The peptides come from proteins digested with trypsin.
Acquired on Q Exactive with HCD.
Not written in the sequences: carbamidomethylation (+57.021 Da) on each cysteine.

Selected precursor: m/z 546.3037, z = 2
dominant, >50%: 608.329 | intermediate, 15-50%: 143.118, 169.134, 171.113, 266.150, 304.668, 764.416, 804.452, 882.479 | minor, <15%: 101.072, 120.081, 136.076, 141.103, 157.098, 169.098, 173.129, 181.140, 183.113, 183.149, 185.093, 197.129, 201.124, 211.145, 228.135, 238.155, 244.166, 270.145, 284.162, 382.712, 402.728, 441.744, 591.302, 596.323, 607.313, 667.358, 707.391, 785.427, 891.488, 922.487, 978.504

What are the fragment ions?
181.140 = y1 +R[Label:13C(6)] | 608.329 = y5 | 304.668 = y5^2 | 707.391 = y6 +V | 804.452 = y7 +P | 402.728 = y7^2 | 891.488 = y8 +S | 978.504 = y9 +S | 201.124 = b2 +LS | 591.302 = y5-17 | 183.113 = b2-18 | 270.145 = b3-18 | 173.129 = a2 | 141.103 = int PA-28 | 143.118 = int AV-28 | 157.098 = int SP-28 | 169.098 = int PA | 169.134 = int PV-28 | 171.113 = int AV | 185.093 = int SP | 197.129 = int PV | 266.150 = int SPV-18 | 284.162 = int SPV

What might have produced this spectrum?
LSSPVPAVCR[Label:13C(6)]
Confidence in the match: 99%

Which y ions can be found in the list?
y1, y5, y6, y7, y8 and y9.

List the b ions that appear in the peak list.
b2.